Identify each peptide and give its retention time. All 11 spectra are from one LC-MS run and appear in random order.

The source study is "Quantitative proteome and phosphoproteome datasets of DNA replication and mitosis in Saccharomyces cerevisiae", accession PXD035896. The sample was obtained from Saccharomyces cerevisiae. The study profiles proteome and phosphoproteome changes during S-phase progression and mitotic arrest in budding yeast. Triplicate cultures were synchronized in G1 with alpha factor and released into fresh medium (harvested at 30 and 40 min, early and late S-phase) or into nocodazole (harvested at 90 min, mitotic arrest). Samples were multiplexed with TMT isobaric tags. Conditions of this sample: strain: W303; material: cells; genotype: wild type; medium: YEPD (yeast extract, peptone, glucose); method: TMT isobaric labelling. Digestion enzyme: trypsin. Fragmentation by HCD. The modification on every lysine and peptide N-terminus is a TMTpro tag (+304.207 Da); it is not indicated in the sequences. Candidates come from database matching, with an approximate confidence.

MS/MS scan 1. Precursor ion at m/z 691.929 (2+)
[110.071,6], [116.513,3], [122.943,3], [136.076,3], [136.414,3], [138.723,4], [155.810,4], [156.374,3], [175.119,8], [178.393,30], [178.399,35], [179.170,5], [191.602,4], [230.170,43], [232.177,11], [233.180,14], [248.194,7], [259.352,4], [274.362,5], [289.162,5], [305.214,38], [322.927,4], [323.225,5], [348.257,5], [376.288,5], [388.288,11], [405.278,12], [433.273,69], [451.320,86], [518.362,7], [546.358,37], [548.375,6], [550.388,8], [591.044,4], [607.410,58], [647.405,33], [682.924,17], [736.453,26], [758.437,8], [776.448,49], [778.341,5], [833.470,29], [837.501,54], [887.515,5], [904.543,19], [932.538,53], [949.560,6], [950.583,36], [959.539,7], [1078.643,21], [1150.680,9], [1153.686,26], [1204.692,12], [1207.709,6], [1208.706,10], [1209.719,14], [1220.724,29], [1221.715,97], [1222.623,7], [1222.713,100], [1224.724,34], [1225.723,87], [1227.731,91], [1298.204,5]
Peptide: QLTEGVK - 99%
Fragment ions:
[110.071,6] n/a, [116.513,3] n/a, [122.943,3] n/a, [136.076,3] n/a, [136.414,3] n/a, [138.723,4] n/a, [155.810,4] n/a, [156.374,3] n/a, [175.119,8] n/a, [178.393,30] n/a, [178.399,35] n/a, [179.170,5] n/a, [191.602,4] n/a, [230.170,43] n/a, [232.177,11] n/a, [233.180,14] n/a, [248.194,7] n/a, [259.352,4] n/a, [274.362,5] n/a, [289.162,5] n/a, [305.214,38] whole tag, [322.927,4] n/a, [323.225,5] n/a, [348.257,5] n/a, [376.288,5] n/a, [388.288,11] n/a, [405.278,12] a1, [433.273,69] b1, [451.320,86] y1, [518.362,7] a2, [546.358,37] b2, [548.375,6] n/a, [550.388,8] y2, [591.044,4] n/a, [607.410,58] y3, [647.405,33] b3, [682.924,17] parent-H2O 2+, [736.453,26] y4, [758.437,8] b4-H2O, [776.448,49] b4, [778.341,5] n/a, [833.470,29] b5, [837.501,54] y5, [887.515,5] n/a, [904.543,19] a6, [932.538,53] b6, [949.560,6] n/a, [950.583,36] y6, [959.539,7] n/a, [1078.643,21] n/a, [1150.680,9] n/a, [1153.686,26] n/a, [1204.692,12] n/a, [1207.709,6] n/a, [1208.706,10] n/a, [1209.719,14] n/a, [1220.724,29] n/a, [1221.715,97] n/a, [1222.623,7] n/a, [1222.713,100] n/a, [1224.724,34] n/a, [1225.723,87] n/a, [1227.731,91] n/a, [1298.204,5] n/a
Eluted at 14.3 min

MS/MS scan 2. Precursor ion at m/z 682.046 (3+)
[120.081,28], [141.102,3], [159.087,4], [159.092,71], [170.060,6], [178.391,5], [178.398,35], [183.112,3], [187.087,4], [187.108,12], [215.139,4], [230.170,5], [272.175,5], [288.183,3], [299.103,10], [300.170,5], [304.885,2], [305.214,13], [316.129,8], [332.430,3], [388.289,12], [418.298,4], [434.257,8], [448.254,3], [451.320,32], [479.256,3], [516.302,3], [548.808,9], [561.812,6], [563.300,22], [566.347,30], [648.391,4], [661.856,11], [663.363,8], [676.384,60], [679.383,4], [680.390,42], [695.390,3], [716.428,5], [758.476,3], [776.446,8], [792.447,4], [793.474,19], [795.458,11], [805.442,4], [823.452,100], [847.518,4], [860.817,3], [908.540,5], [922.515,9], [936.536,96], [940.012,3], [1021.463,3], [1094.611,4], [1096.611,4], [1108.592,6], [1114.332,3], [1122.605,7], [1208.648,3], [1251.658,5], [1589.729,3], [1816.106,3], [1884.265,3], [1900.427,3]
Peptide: EELFLWELNDK - 99%
Fragment ions:
[120.081,28] F immonium, [141.102,3] n/a, [159.087,4] n/a, [159.092,71] W immonium, [170.060,6] n/a, [178.391,5] n/a, [178.398,35] n/a, [183.112,3] n/a, [187.087,4] n/a, [187.108,12] n/a, [215.139,4] n/a, [230.170,5] n/a, [272.175,5] internal-LW-CO, [288.183,3] n/a, [299.103,10] n/a, [300.170,5] internal-LW, [304.885,2] n/a, [305.214,13] whole tag, [316.129,8] internal-WE, [332.430,3] n/a, [388.289,12] n/a, [418.298,4] n/a, [434.257,8] b1, [448.254,3] n/a, [451.320,32] y1, [479.256,3] n/a, [516.302,3] n/a, [548.808,9] n/a, [561.812,6] n/a, [563.300,22] b2, [566.347,30] y2, [648.391,4] a3, [661.856,11] n/a, [663.363,8] y3-NH3, [676.384,60] b3, [679.383,4] n/a, [680.390,42] y3, [695.390,3] n/a, [716.428,5] n/a, [758.476,3] n/a, [776.446,8] y4-NH3, [792.447,4] n/a, [793.474,19] y4, [795.458,11] a4, [805.442,4] b4-H2O, [823.452,100] b4, [847.518,4] n/a, [860.817,3] n/a, [908.540,5] a5, [922.515,9] y5, [936.536,96] b5, [940.012,3] n/a, [1021.463,3] n/a, [1094.611,4] n/a, [1096.611,4] n/a, [1108.592,6] y6, [1114.332,3] n/a, [1122.605,7] n/a, [1208.648,3] n/a, [1251.658,5] b7, [1589.729,3] n/a, [1816.106,3] n/a, [1884.265,3] n/a, [1900.427,3] n/a
Eluted at 71.7 min

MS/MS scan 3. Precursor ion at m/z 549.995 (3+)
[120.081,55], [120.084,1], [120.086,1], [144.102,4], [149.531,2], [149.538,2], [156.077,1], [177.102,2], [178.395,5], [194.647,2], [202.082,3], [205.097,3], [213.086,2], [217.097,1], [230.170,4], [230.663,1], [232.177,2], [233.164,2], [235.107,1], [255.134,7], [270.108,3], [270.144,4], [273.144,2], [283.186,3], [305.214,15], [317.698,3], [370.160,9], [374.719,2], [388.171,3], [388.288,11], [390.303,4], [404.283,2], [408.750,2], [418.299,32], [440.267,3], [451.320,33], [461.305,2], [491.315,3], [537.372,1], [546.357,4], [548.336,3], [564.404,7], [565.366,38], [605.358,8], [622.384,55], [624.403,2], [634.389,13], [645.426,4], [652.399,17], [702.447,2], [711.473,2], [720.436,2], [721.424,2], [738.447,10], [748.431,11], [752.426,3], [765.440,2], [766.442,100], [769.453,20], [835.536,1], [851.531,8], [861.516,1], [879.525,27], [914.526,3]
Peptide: LFSNLFGNK - 99%
Fragment ions:
[120.081,55] F immonium, [120.084,1] n/a, [120.086,1] n/a, [144.102,4] n/a, [149.531,2] n/a, [149.538,2] n/a, [156.077,1] n/a, [177.102,2] internal-FG-CO, [178.395,5] n/a, [194.647,2] n/a, [202.082,3] internal-SN, [205.097,3] internal-FG, [213.086,2] n/a, [217.097,1] internal-FS-H2O, [230.170,4] n/a, [230.663,1] n/a, [232.177,2] n/a, [233.164,2] n/a, [235.107,1] internal-FS, [255.134,7] n/a, [270.108,3] n/a, [270.144,4] n/a, [273.144,2] n/a, [283.186,3] y2 2+, [305.214,15] whole tag, [317.698,3] n/a, [370.160,9] n/a, [374.719,2] n/a, [388.171,3] n/a, [388.288,11] n/a, [390.303,4] a1, [404.283,2] n/a, [408.750,2] n/a, [418.299,32] b1, [440.267,3] n/a, [451.320,33] y1, [461.305,2] n/a, [491.315,3] n/a, [537.372,1] a2, [546.357,4] n/a, [548.336,3] y2-NH3, [564.404,7] n/a, [565.366,38] b2, [605.358,8] y3-NH3, [622.384,55] y3, [624.403,2] a3, [634.389,13] b3-H2O, [645.426,4] n/a, [652.399,17] b3, [702.447,2] n/a, [711.473,2] n/a, [720.436,2] n/a, [721.424,2] n/a, [738.447,10] a4, [748.431,11] b4-H2O, [752.426,3] y4-NH3, [765.440,2] n/a, [766.442,100] b4, [769.453,20] y4, [835.536,1] n/a, [851.531,8] a5, [861.516,1] b5-H2O, [879.525,27] b5, [914.526,3] n/a
Eluted at 65.6 min

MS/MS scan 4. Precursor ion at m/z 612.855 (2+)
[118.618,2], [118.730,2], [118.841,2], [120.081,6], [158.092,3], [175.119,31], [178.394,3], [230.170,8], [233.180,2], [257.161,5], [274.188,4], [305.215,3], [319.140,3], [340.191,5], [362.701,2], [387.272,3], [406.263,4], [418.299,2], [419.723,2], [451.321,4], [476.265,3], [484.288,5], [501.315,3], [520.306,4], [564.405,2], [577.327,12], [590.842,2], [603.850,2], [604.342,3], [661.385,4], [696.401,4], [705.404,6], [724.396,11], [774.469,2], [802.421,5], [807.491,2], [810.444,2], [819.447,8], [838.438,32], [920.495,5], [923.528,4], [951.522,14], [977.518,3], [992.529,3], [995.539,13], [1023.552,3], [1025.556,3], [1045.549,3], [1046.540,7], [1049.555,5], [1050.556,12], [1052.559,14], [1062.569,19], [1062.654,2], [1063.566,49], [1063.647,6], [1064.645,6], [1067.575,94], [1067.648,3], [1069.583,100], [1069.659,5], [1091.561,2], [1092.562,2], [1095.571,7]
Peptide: TNGFNLVR - 99%
Fragment ions:
[118.618,2] n/a, [118.730,2] n/a, [118.841,2] n/a, [120.081,6] F immonium, [158.092,3] y1-NH3, [175.119,31] y1, [178.394,3] n/a, [230.170,8] n/a, [233.180,2] n/a, [257.161,5] y2-NH3, [274.188,4] y2, [305.215,3] whole tag, [319.140,3] internal-NGF, [340.191,5] n/a, [362.701,2] n/a, [387.272,3] y3, [406.263,4] b1, [418.299,2] n/a, [419.723,2] n/a, [451.321,4] n/a, [476.265,3] n/a, [484.288,5] y4-NH3, [501.315,3] y4, [520.306,4] b2, [564.405,2] n/a, [577.327,12] b3, [590.842,2] n/a, [603.850,2] parent-H2O 2+, [604.342,3] parent-NH3 2+, [661.385,4] n/a, [696.401,4] a4, [705.404,6] y6, [724.396,11] b4, [774.469,2] n/a, [802.421,5] y7-NH3, [807.491,2] n/a, [810.444,2] a5, [819.447,8] y7, [838.438,32] b5, [920.495,5] n/a, [923.528,4] a6, [951.522,14] b6, [977.518,3] n/a, [992.529,3] n/a, [995.539,13] n/a, [1023.552,3] n/a, [1025.556,3] n/a, [1045.549,3] n/a, [1046.540,7] n/a, [1049.555,5] n/a, [1050.556,12] n/a, [1052.559,14] n/a, [1062.569,19] n/a, [1062.654,2] n/a, [1063.566,49] n/a, [1063.647,6] n/a, [1064.645,6] n/a, [1067.575,94] n/a, [1067.648,3] n/a, [1069.583,100] n/a, [1069.659,5] n/a, [1091.561,2] n/a, [1092.562,2] n/a, [1095.571,7] n/a
Eluted at 18.7 min

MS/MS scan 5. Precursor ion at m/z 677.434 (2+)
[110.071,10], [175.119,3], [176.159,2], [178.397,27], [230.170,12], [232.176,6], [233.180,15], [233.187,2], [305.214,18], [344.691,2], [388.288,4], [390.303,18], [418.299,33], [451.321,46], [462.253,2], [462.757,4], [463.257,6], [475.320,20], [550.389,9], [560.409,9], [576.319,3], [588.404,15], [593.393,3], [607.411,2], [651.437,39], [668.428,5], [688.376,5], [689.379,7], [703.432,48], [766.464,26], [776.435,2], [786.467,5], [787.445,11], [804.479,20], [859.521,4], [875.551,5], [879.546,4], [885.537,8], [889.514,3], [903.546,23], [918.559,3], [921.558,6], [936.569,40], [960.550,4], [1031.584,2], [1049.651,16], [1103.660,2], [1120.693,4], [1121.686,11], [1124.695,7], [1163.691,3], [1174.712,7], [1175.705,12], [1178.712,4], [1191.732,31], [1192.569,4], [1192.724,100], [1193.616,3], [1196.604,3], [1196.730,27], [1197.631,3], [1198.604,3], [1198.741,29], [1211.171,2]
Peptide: LGIDTVK - 99%
Fragment ions:
[110.071,10] n/a, [175.119,3] n/a, [176.159,2] n/a, [178.397,27] n/a, [230.170,12] n/a, [232.176,6] n/a, [233.180,15] n/a, [233.187,2] n/a, [305.214,18] whole tag, [344.691,2] n/a, [388.288,4] n/a, [390.303,18] a1, [418.299,33] b1, [451.321,46] y1, [462.253,2] n/a, [462.757,4] n/a, [463.257,6] n/a, [475.320,20] b2, [550.389,9] y2, [560.409,9] a3, [576.319,3] n/a, [588.404,15] b3, [593.393,3] n/a, [607.411,2] n/a, [651.437,39] y3, [668.428,5] parent-H2O 2+, [688.376,5] n/a, [689.379,7] n/a, [703.432,48] b4, [766.464,26] y4, [776.435,2] n/a, [786.467,5] b5-H2O, [787.445,11] n/a, [804.479,20] b5, [859.521,4] n/a, [875.551,5] a6, [879.546,4] y5, [885.537,8] b6-H2O, [889.514,3] n/a, [903.546,23] b6, [918.559,3] y6-H2O, [921.558,6] n/a, [936.569,40] y6, [960.550,4] n/a, [1031.584,2] n/a, [1049.651,16] n/a, [1103.660,2] n/a, [1120.693,4] n/a, [1121.686,11] n/a, [1124.695,7] n/a, [1163.691,3] n/a, [1174.712,7] n/a, [1175.705,12] n/a, [1178.712,4] n/a, [1191.732,31] n/a, [1192.569,4] n/a, [1192.724,100] n/a, [1193.616,3] n/a, [1196.604,3] n/a, [1196.730,27] n/a, [1197.631,3] n/a, [1198.604,3] n/a, [1198.741,29] n/a, [1211.171,2] n/a
Eluted at 27.9 min

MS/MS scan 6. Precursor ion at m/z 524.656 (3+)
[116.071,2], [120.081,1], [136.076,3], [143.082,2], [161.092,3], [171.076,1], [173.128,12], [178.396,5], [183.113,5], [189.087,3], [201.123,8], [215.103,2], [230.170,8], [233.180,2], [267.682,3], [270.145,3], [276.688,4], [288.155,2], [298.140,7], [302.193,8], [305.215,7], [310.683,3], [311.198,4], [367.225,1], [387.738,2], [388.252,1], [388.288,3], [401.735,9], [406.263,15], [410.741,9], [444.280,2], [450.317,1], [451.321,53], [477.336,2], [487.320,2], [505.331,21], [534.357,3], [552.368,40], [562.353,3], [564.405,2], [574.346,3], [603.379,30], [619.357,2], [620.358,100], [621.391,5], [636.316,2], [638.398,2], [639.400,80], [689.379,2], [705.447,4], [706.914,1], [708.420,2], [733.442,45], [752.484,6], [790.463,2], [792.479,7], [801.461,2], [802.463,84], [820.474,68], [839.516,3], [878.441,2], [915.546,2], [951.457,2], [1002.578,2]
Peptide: TVDLSISTK - 99%
Fragment ions:
[116.071,2] n/a, [120.081,1] n/a, [136.076,3] n/a, [143.082,2] n/a, [161.092,3] internal-ST-CO, [171.076,1] internal-ST-H2O, [173.128,12] internal-LS-CO, [178.396,5] n/a, [183.113,5] internal-LS-H2O, [189.087,3] internal-ST, [201.123,8] internal-LS, [215.103,2] internal-VD, [230.170,8] n/a, [233.180,2] n/a, [267.682,3] y2-H2O 2+, [270.145,3] internal-SIS-H2O, [276.688,4] y2 2+, [288.155,2] internal-SIS, [298.140,7] n/a, [302.193,8] n/a, [305.215,7] whole tag, [310.683,3] n/a, [311.198,4] y3-H2O 2+, [367.225,1] n/a, [387.738,2] n/a, [388.252,1] n/a, [388.288,3] n/a, [401.735,9] n/a, [406.263,15] b1, [410.741,9] n/a, [444.280,2] n/a, [450.317,1] n/a, [451.321,53] y1, [477.336,2] a2, [487.320,2] b2-H2O, [505.331,21] b2, [534.357,3] y2-H2O, [552.368,40] y2, [562.353,3] n/a, [564.405,2] n/a, [574.346,3] n/a, [603.379,30] n/a, [619.357,2] n/a, [620.358,100] b3, [621.391,5] y3-H2O, [636.316,2] n/a, [638.398,2] n/a, [639.400,80] y3, [689.379,2] n/a, [705.447,4] a4, [706.914,1] n/a, [708.420,2] n/a, [733.442,45] b4, [752.484,6] y4, [790.463,2] n/a, [792.479,7] a5, [801.461,2] n/a, [802.463,84] b5-H2O, [820.474,68] b5, [839.516,3] y5, [878.441,2] n/a, [915.546,2] b6-H2O, [951.457,2] n/a, [1002.578,2] b7-H2O
Eluted at 30.6 min

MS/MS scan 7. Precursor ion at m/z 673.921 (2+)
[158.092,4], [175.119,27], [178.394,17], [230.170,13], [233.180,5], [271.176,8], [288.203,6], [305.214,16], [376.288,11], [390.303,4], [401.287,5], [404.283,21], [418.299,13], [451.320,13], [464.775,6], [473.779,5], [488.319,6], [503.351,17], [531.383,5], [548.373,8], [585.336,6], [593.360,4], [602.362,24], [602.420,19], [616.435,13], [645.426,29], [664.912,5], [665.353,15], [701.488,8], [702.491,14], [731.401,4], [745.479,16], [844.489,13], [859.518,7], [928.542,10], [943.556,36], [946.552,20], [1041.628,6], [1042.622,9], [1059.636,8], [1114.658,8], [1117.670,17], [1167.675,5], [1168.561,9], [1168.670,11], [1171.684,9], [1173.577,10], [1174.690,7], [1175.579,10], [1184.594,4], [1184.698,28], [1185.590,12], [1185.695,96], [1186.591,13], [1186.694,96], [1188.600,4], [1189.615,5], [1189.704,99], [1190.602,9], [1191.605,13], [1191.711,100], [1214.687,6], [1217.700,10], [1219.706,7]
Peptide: VVLENSIIR - 99%
Fragment ions:
[158.092,4] y1-NH3, [175.119,27] y1, [178.394,17] n/a, [230.170,13] n/a, [233.180,5] n/a, [271.176,8] y2-NH3, [288.203,6] y2, [305.214,16] whole tag, [376.288,11] a1, [390.303,4] n/a, [401.287,5] y3, [404.283,21] b1, [418.299,13] n/a, [451.320,13] n/a, [464.775,6] n/a, [473.779,5] n/a, [488.319,6] y4, [503.351,17] b2, [531.383,5] n/a, [548.373,8] n/a, [585.336,6] y5-NH3, [593.360,4] n/a, [602.362,24] y5, [602.420,19] n/a, [616.435,13] b3, [645.426,29] n/a, [664.912,5] parent-H2O 2+, [665.353,15] n/a, [701.488,8] n/a, [702.491,14] n/a, [731.401,4] y6, [745.479,16] b4, [844.489,13] y7, [859.518,7] b5, [928.542,10] b6-H2O, [943.556,36] y8, [946.552,20] b6, [1041.628,6] b7-H2O, [1042.622,9] n/a, [1059.636,8] b7, [1114.658,8] n/a, [1117.670,17] n/a, [1167.675,5] n/a, [1168.561,9] n/a, [1168.670,11] n/a, [1171.684,9] n/a, [1173.577,10] n/a, [1174.690,7] n/a, [1175.579,10] n/a, [1184.594,4] n/a, [1184.698,28] n/a, [1185.590,12] n/a, [1185.695,96] n/a, [1186.591,13] n/a, [1186.694,96] n/a, [1188.600,4] n/a, [1189.615,5] n/a, [1189.704,99] n/a, [1190.602,9] n/a, [1191.605,13] n/a, [1191.711,100] n/a, [1214.687,6] n/a, [1217.700,10] n/a, [1219.706,7] n/a
Eluted at 35.5 min

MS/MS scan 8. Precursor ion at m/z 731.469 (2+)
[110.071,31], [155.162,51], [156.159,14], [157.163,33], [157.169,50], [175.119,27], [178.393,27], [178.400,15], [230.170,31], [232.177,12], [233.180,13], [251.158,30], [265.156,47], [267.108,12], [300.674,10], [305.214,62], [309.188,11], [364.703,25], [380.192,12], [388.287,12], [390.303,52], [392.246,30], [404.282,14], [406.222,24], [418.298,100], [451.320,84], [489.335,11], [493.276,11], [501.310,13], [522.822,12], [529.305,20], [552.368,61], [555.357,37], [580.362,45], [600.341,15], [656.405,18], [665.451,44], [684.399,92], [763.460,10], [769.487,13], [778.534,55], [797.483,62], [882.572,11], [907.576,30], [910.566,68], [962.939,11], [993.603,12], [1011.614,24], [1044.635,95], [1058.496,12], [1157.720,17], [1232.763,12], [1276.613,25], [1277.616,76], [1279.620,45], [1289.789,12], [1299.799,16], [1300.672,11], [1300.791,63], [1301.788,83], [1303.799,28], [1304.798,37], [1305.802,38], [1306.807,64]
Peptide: IHELLTK - 99%
Fragment ions:
[110.071,31] H immonium, [155.162,51] n/a, [156.159,14] n/a, [157.163,33] n/a, [157.169,50] n/a, [175.119,27] n/a, [178.393,27] n/a, [178.400,15] n/a, [230.170,31] n/a, [232.177,12] n/a, [233.180,13] n/a, [251.158,30] n/a, [265.156,47] n/a, [267.108,12] internal-HE, [300.674,10] n/a, [305.214,62] whole tag, [309.188,11] n/a, [364.703,25] n/a, [380.192,12] internal-HEL, [388.287,12] n/a, [390.303,52] a1, [392.246,30] n/a, [404.282,14] n/a, [406.222,24] n/a, [418.298,100] b1, [451.320,84] y1, [489.335,11] n/a, [493.276,11] internal-HELL, [501.310,13] n/a, [522.822,12] y6 2+, [529.305,20] n/a, [552.368,61] y2, [555.357,37] b2, [580.362,45] n/a, [600.341,15] n/a, [656.405,18] a3, [665.451,44] y3, [684.399,92] b3, [763.460,10] n/a, [769.487,13] a4, [778.534,55] y4, [797.483,62] b4, [882.572,11] a5, [907.576,30] y5, [910.566,68] b5, [962.939,11] n/a, [993.603,12] b6-H2O, [1011.614,24] b6, [1044.635,95] y6, [1058.496,12] n/a, [1157.720,17] n/a, [1232.763,12] n/a, [1276.613,25] n/a, [1277.616,76] n/a, [1279.620,45] n/a, [1289.789,12] n/a, [1299.799,16] n/a, [1300.672,11] n/a, [1300.791,63] n/a, [1301.788,83] n/a, [1303.799,28] n/a, [1304.798,37] n/a, [1305.802,38] n/a, [1306.807,64] n/a
Eluted at 25.4 min

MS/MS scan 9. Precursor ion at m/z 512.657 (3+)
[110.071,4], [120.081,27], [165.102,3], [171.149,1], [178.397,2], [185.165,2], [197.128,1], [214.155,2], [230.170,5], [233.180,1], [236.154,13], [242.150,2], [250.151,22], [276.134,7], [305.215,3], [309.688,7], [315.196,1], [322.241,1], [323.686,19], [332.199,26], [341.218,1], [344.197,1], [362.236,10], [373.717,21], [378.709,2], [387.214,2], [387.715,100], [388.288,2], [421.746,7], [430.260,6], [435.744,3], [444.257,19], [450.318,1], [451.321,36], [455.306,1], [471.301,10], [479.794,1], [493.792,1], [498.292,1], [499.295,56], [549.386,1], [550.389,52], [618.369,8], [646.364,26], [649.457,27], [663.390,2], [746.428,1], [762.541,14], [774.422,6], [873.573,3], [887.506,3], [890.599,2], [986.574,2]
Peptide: GHFQLVVK - 99%
Fragment ions:
[110.071,4] H immonium, [120.081,27] F immonium, [165.102,3] n/a, [171.149,1] n/a, [178.397,2] n/a, [185.165,2] n/a, [197.128,1] n/a, [214.155,2] internal-QL-CO, [230.170,5] n/a, [233.180,1] n/a, [236.154,13] n/a, [242.150,2] internal-QL, [250.151,22] b2 2+, [276.134,7] internal-FQ, [305.215,3] whole tag, [309.688,7] n/a, [315.196,1] n/a, [322.241,1] n/a, [323.686,19] b3 2+, [332.199,26] n/a, [341.218,1] internal-QLV, [344.197,1] n/a, [362.236,10] b1, [373.717,21] n/a, [378.709,2] b4-H2O 2+, [387.214,2] n/a, [387.715,100] b4 2+, [388.288,2] n/a, [421.746,7] n/a, [430.260,6] n/a, [435.744,3] b5-NH3 2+, [444.257,19] b5 2+, [450.318,1] n/a, [451.321,36] y1, [455.306,1] n/a, [471.301,10] a2, [479.794,1] n/a, [493.792,1] b6 2+, [498.292,1] n/a, [499.295,56] b2, [549.386,1] n/a, [550.389,52] y2, [618.369,8] a3, [646.364,26] b3, [649.457,27] y3, [663.390,2] n/a, [746.428,1] a4, [762.541,14] y4, [774.422,6] b4, [873.573,3] y5-NH3, [887.506,3] b5, [890.599,2] y5, [986.574,2] b6
Eluted at 25.4 min

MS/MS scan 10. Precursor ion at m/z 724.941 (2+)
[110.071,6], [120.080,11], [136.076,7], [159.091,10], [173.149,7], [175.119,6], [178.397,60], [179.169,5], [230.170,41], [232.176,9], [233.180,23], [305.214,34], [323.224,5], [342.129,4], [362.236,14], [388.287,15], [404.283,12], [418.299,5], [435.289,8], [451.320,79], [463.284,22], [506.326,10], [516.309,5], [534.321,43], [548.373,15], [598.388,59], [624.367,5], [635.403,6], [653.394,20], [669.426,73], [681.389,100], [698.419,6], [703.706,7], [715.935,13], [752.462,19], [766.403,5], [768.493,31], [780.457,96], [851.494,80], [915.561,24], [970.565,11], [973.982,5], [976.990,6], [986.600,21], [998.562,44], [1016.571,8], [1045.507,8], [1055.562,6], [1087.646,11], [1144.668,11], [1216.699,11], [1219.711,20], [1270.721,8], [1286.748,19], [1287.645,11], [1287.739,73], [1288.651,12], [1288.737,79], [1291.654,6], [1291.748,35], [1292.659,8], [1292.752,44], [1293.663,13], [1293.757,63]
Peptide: GTAFVAFK - 99%
Fragment ions:
[110.071,6] n/a, [120.080,11] F immonium, [136.076,7] n/a, [159.091,10] n/a, [173.149,7] n/a, [175.119,6] n/a, [178.397,60] n/a, [179.169,5] n/a, [230.170,41] n/a, [232.176,9] n/a, [233.180,23] n/a, [305.214,34] whole tag, [323.224,5] n/a, [342.129,4] n/a, [362.236,14] b1, [388.287,15] n/a, [404.283,12] n/a, [418.299,5] n/a, [435.289,8] a2, [451.320,79] y1, [463.284,22] b2, [506.326,10] a3, [516.309,5] b3-H2O, [534.321,43] b3, [548.373,15] n/a, [598.388,59] y2, [624.367,5] n/a, [635.403,6] n/a, [653.394,20] a4, [669.426,73] y3, [681.389,100] b4, [698.419,6] n/a, [703.706,7] n/a, [715.935,13] parent-H2O 2+, [752.462,19] a5, [766.403,5] n/a, [768.493,31] y4, [780.457,96] b5, [851.494,80] b6, [915.561,24] y5, [970.565,11] a7, [973.982,5] n/a, [976.990,6] n/a, [986.600,21] y6, [998.562,44] b7, [1016.571,8] n/a, [1045.507,8] n/a, [1055.562,6] n/a, [1087.646,11] y7, [1144.668,11] n/a, [1216.699,11] n/a, [1219.711,20] n/a, [1270.721,8] n/a, [1286.748,19] n/a, [1287.645,11] n/a, [1287.739,73] n/a, [1288.651,12] n/a, [1288.737,79] n/a, [1291.654,6] n/a, [1291.748,35] n/a, [1292.659,8] n/a, [1292.752,44] n/a, [1293.663,13] n/a, [1293.757,63] n/a
Eluted at 36.0 min

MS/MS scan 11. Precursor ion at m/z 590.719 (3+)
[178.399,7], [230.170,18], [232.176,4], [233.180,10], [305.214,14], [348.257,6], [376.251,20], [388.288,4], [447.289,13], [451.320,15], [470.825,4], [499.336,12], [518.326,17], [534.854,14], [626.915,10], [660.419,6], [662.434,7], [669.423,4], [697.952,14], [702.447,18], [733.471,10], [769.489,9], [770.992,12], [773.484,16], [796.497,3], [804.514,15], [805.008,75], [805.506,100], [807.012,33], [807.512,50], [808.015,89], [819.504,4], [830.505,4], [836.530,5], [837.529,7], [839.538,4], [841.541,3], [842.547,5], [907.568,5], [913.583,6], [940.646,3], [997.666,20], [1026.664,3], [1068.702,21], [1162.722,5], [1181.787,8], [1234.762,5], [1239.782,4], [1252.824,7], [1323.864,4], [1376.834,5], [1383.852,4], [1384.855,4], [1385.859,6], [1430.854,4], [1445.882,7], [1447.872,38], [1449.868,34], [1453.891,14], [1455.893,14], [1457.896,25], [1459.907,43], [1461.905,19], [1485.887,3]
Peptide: AAAALAGGKK - 99%
Fragment ions:
[178.399,7] n/a, [230.170,18] n/a, [232.176,4] n/a, [233.180,10] n/a, [305.214,14] whole tag, [348.257,6] a1, [376.251,20] b1, [388.288,4] n/a, [447.289,13] b2, [451.320,15] y1, [470.825,4] y3 2+, [499.336,12] y4 2+, [518.326,17] b3, [534.854,14] y5 2+, [626.915,10] y7 2+, [660.419,6] b9 2+, [662.434,7] y8 2+, [669.423,4] n/a, [697.952,14] y9 2+, [702.447,18] b5, [733.471,10] n/a, [769.489,9] n/a, [770.992,12] n/a, [773.484,16] b6, [796.497,3] n/a, [804.514,15] n/a, [805.008,75] n/a, [805.506,100] n/a, [807.012,33] n/a, [807.512,50] n/a, [808.015,89] n/a, [819.504,4] n/a, [830.505,4] b7, [836.530,5] n/a, [837.529,7] n/a, [839.538,4] n/a, [841.541,3] n/a, [842.547,5] n/a, [907.568,5] n/a, [913.583,6] n/a, [940.646,3] y3, [997.666,20] y4, [1026.664,3] n/a, [1068.702,21] y5, [1162.722,5] n/a, [1181.787,8] y6, [1234.762,5] n/a, [1239.782,4] n/a, [1252.824,7] y7, [1323.864,4] y8, [1376.834,5] n/a, [1383.852,4] n/a, [1384.855,4] n/a, [1385.859,6] n/a, [1430.854,4] n/a, [1445.882,7] n/a, [1447.872,38] n/a, [1449.868,34] n/a, [1453.891,14] n/a, [1455.893,14] n/a, [1457.896,25] n/a, [1459.907,43] n/a, [1461.905,19] n/a, [1485.887,3] n/a
Eluted at 14.6 min